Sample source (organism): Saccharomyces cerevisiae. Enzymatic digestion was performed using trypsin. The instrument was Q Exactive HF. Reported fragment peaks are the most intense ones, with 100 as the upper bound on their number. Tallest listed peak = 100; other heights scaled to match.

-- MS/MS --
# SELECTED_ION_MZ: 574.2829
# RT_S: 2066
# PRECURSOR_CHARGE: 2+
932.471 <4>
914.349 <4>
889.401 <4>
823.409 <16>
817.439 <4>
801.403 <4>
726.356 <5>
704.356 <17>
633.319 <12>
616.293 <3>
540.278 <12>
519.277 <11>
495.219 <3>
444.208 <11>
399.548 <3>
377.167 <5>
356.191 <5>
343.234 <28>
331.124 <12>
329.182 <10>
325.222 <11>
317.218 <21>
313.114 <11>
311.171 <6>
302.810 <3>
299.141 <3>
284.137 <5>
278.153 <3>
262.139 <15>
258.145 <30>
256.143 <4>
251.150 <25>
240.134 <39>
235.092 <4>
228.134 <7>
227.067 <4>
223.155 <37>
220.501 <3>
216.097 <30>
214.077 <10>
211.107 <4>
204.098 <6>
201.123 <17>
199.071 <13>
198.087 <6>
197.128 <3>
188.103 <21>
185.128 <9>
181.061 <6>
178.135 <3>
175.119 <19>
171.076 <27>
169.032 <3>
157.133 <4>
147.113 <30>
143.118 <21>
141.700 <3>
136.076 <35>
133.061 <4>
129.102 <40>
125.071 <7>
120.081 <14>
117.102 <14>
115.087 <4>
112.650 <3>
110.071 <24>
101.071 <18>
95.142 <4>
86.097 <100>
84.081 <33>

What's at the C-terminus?
Lysine, i.e. K.

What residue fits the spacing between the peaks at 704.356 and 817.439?
The difference is 113.083, which corresponds to leucine or isoleucine (L/I), residue mass 113.084.

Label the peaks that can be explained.
mz,ion
147.113,y1
317.218,y3
519.277,y5
633.319,y6
704.356,y7
817.439,y8
932.471,y9
216.097,b2
331.124,b3
444.208,b4
129.102,y1-18
616.293,y6-17
198.087,b2-18
199.071,b2-17
313.114,b3-18
188.103,a2
84.081,K-17 immonium
86.097,L/I immonium

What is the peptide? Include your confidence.
NTDLANSDGLK
Confidence in the match: 99%

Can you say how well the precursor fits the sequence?
We calculate m/z 574.2831, so the error is -0.4 ppm.

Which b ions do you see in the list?
b2, b3 and b4.